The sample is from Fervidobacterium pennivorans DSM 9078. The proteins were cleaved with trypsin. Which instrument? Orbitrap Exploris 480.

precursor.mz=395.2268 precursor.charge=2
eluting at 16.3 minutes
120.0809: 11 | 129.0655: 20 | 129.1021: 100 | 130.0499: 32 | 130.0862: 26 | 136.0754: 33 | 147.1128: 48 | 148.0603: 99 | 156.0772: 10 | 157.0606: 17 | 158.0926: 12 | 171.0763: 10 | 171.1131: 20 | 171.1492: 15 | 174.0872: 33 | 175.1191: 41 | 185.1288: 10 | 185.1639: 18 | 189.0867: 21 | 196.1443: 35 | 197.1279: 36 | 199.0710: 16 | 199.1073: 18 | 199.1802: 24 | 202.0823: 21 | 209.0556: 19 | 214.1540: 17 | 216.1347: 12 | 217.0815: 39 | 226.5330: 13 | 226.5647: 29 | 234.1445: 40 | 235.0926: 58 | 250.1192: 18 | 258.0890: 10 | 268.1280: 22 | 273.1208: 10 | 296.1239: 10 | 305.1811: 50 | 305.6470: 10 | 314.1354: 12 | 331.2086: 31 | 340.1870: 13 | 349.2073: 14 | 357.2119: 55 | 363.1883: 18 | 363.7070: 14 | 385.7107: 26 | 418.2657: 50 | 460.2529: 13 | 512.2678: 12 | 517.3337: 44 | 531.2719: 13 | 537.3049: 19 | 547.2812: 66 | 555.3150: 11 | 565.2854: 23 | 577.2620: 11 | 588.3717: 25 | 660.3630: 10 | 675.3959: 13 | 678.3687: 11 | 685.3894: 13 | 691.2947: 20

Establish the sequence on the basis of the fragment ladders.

Precursor neutral mass is 788.439 Da (m/z 395.2268, charge state 2+).

y ladder, starting at 19.018 for water plus a proton, read from the C-terminus:
y1 147.1128: +128.0950 = K
y2 234.1445: +87.0317 = S
y3 305.1811: +71.0366 = A
y4 418.2657: +113.0846 = L/I
y5 517.3337: +99.0680 = V
y6 588.3717: +71.0380 = A
How far from the last y ion to MH+? 201.07 = possibly N + S (order not shown)

Here is the b series, read from the N-terminus and starting from a proton (1.007):
b2 202.0823: +201.0750 = possibly N + S (order not shown)
b3 273.1208: +71.0385 = A

Putting the steps together: [201.0750 Da]AVLASK. This is not a full sequence. L = Leu or Ile.

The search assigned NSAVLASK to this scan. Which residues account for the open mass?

201.0750 = NS (calculated 201.075)
Calculated mass 788.439 Da; observed 788.439 Da.

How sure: very high, 99%
Explained peaks: {"147.11": "y1+", "234.14": "y2+", "305.18": "y3+", "418.27": "y4+", "517.33": "y5+", "588.37": "y6+", "202.08": "b2+", "273.12": "b3+", "129.10": "y1-H2O+", "130.09": "y1-NH3+", "216.13": "y2-H2O+", "174.09": "a2+"}